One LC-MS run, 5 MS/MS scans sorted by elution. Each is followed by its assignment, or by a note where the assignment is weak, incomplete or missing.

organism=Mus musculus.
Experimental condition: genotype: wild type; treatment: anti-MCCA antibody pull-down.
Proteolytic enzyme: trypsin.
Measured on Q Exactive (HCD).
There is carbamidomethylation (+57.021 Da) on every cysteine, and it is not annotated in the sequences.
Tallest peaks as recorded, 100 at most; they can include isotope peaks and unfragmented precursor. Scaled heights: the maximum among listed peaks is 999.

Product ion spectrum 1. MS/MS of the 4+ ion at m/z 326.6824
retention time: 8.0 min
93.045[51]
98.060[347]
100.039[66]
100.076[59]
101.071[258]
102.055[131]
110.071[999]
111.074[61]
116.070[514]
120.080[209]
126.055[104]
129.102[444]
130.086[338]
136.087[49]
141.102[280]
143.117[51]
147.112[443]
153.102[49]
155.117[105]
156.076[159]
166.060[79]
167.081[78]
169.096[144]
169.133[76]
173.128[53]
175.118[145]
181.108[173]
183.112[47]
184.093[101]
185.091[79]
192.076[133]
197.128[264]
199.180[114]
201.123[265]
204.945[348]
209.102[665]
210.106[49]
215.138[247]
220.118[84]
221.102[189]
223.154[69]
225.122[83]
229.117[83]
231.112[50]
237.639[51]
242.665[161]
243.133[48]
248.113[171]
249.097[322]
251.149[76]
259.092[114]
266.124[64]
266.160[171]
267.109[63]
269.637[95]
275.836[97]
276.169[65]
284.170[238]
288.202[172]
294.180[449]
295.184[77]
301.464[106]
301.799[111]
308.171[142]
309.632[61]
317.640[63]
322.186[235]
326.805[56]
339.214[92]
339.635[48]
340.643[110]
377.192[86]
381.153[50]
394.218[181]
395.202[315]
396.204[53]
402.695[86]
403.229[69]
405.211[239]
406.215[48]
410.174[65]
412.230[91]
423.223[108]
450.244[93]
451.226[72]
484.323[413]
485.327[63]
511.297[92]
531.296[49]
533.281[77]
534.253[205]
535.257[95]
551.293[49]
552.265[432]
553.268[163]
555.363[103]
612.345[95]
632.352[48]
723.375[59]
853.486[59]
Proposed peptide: [Acetyl]-TVAHIQTVQHK (moderate)
Observed mass: 1302.700 Da
Peak annotations:
mz,ion
101.071,Imm-Q
110.071,Imm-H
111.074,Imm-H+i
116.070,a1
129.102,y1-H2O
130.086,y1-NH3
147.112,y1
215.138,a2
225.122,b2-H2O
243.133,b2
266.160,y2-H2O
284.170,y2
308.171,int(VAH)
322.186,int(AHI)
394.218,y3-H2O
395.202,y3-NH3
396.204,y3-NH3+i
412.230,y3
450.244,int(AHIQ)
451.226,b4
511.297,y4
531.296,y9^2
612.345,y5
723.375,y6-NH3
853.486,y7

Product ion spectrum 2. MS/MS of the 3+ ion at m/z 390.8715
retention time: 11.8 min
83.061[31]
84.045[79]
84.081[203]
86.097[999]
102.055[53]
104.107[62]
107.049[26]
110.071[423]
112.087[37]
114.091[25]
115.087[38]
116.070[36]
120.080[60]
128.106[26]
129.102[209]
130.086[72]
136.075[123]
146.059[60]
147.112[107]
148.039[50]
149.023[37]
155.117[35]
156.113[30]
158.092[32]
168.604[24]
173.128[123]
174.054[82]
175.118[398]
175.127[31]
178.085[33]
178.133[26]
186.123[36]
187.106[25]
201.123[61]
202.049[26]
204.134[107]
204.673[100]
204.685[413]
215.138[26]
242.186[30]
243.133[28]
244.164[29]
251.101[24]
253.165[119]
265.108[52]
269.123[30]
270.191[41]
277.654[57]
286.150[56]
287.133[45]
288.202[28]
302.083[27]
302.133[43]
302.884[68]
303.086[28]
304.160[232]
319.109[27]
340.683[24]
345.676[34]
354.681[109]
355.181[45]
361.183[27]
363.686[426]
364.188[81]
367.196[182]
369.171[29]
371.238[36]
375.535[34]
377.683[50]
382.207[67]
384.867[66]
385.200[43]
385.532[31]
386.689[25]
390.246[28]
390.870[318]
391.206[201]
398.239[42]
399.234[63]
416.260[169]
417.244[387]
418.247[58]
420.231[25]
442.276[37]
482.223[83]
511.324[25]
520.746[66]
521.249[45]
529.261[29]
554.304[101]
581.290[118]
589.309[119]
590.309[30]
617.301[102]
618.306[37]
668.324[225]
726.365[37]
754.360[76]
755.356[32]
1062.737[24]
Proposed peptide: LREW[Dioxidation]HLER (high)
Formula: C51H79N17O15
Calculated mass: 1169.5942 Da
Intensity explained: 51%
Observed mass: 1169.593 Da
Order not fixed by the main ion series: none
Peak annotations:
mz,ion
84.045,Imm-E-H2O
86.097,Imm-L/I
102.055,Imm-E
110.071,Imm-H
112.087,Imm-R-NH3
158.092,y1-NH3
175.118,y1
215.138,int(LE-CO)
243.133,int(LE)
253.165,b2-NH3
270.191,b2
277.654,y4^2
286.150,y2-H2O
287.133,y2-NH3
304.160,y2
369.171,b5-NH3^2
371.238,a3
377.683,b5^2
382.207,b3-NH3
384.867,precursor-H2O^3
385.200,precursor-H2O^3+i
385.532,precursor-H2O^3+2i
386.689,y5^2
390.870,precursor^3
391.206,precursor^3+i
399.234,b3
417.244,y3
418.247,y3+i
520.746,y7-NH3^2
521.249,y7-NH3^2+i
529.261,y7^2
554.304,y4
589.309,a4
590.309,a4+i
617.301,b4
618.306,b4+i
726.365,a5
754.360,b5

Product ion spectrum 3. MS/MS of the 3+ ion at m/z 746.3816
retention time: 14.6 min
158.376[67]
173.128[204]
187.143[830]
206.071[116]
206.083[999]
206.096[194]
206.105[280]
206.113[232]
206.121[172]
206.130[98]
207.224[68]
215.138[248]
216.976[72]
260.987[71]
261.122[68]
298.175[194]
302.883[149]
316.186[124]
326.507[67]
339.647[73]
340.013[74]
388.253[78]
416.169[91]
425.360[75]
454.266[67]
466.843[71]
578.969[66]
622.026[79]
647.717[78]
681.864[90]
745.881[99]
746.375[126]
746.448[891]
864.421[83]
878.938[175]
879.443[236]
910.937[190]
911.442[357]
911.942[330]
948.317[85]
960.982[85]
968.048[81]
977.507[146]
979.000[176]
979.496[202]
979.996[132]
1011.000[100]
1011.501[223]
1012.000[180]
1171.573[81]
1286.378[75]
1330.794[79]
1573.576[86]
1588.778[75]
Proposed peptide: TITVRGTIEACANAEIEIM[Oxidation]K as its M+1 isotope (low)
Observed mass: 2236.123 Da (M+1 peak)
Peak annotations:
mz,ion
187.143,a2
215.138,b2
298.175,b3-H2O
316.186,b3
879.443,y16-CH4SO^2
911.442,y16^2
911.942,y16^2+i
960.982,y17^2
979.496,y18-CH4SO^2
979.996,y18-CH4SO^2+i
1011.501,y18^2
1012.000,y18^2+i

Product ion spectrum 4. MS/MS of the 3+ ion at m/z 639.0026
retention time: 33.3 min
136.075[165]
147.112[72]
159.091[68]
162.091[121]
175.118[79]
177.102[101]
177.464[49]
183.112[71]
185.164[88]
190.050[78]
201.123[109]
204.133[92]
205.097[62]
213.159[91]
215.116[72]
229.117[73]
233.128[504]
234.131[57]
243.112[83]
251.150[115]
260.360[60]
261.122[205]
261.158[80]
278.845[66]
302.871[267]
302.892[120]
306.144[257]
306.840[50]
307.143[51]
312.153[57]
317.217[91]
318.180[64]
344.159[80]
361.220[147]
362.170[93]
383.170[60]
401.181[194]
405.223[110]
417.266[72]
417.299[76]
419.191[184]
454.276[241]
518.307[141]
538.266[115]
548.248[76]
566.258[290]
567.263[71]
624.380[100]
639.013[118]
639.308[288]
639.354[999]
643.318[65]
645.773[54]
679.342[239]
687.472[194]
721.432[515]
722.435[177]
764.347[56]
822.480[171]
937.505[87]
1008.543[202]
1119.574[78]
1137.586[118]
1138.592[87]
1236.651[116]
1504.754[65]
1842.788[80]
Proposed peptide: [Acetyl]-AFTGFIVEADTPGIHIGK (high)
Formula: C89H135N21O26
Calculated mass: 1913.9887 Da
Intensity explained: 62%
Observed mass: 1913.986 Da
Order not fixed by the main ion series: A1-F2, G13-I14
Peak annotations:
mz,ion
147.112,y1
177.102,int(GF-CO)
185.164,int(IV-CO)
201.123,int(VE-CO)
204.133,y2
205.097,int(GF)
213.159,int(IV)
229.117,int(VE)
233.128,a2
234.131,a2+i
243.112,b2-H2O
251.150,int(IH)
261.122,b2
261.158,int(FI)
306.144,int(FTG)
317.217,y3
318.180,int(GFI)
344.159,b3-H2O
361.220,y7^2
362.170,b3
401.181,b4-H2O
405.223,int(PGIH)
419.191,b4
454.276,y4
518.307,int(PGIHI)
538.266,a5
548.248,b5-H2O
566.258,b5
567.263,b5+i
624.380,y6
679.342,b6
721.432,y7
722.435,y7+i
822.480,y8
937.505,y9
1008.543,y10
1119.574,y11-H2O
1137.586,y11
1138.592,y11+i
1236.651,y12

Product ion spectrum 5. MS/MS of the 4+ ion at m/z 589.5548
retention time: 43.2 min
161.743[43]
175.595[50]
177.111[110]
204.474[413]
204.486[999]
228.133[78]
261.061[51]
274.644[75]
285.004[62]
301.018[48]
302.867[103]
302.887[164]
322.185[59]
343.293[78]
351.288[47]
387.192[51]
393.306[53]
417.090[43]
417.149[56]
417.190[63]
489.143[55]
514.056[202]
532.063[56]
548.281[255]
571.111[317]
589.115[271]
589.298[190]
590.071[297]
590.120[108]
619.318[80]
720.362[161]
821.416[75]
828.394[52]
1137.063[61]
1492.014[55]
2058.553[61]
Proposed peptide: SDIEILM[Oxidation]EFLLNVTTAPEFR as its M+1 isotope (high)
Formula: C106H168N24O34S
Calculated mass: 2353.1875 Da
Intensity explained: 18%
Observed mass: 2354.190 Da (M+1 peak)
Order not fixed by the main ion series: S1-V13, P17-E18, F19-R20
Peak annotations:
mz,ion
274.644,y4^2
322.185,y2
548.281,y4
589.298,precursor^4
619.318,y5
720.362,y6
821.416,y7